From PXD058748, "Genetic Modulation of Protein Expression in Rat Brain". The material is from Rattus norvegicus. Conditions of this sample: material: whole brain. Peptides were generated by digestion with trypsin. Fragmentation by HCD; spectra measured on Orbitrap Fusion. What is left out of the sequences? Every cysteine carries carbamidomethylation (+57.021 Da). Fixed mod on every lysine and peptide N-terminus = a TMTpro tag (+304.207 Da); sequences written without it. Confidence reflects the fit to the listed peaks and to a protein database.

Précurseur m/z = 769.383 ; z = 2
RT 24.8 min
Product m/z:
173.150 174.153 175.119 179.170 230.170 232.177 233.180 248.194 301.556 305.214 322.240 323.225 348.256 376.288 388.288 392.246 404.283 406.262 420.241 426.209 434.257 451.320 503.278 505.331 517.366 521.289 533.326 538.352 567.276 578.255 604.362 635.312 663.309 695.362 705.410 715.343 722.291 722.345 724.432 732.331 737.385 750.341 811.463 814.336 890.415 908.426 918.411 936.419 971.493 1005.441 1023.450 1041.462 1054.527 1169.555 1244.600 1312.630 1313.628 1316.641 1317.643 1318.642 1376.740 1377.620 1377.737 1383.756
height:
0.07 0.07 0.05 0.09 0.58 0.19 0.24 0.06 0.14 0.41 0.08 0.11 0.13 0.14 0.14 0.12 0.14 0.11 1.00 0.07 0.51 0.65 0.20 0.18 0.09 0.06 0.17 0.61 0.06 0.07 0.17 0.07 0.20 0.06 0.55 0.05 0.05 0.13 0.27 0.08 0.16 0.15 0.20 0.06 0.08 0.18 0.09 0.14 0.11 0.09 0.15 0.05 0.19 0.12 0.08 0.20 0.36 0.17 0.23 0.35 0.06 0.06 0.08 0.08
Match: DM[+15.9949]CSWSK [almost certain]
Modifications: oxidation on M2
Chemical formula: C53[13C]14H106N12[15N]4O20S2
Calculated monoisotopic mass: 1536.7562 Da
Explained intensity: 40%
Bond coverage: 6 of 6
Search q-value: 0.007
Protein match: Unconventional myosin-Va (Myo5a, Q9QYF3)
Precursor neutral mass: 1536.751 Da
Residues whose order the peaks leave open: none
Interpreted peaks: tag ion 305.214, a1 392.246, b1 420.241, y1 451.320, b2-64 503.278, y2 538.352, b2 567.276, b3-64 663.309, y3 724.432, p-64^2+ 737.385, b4-64 750.341, y4 811.463, b4 814.336, b5-64 936.419, y5 971.493, b6-64 1023.450, y6-64 1054.527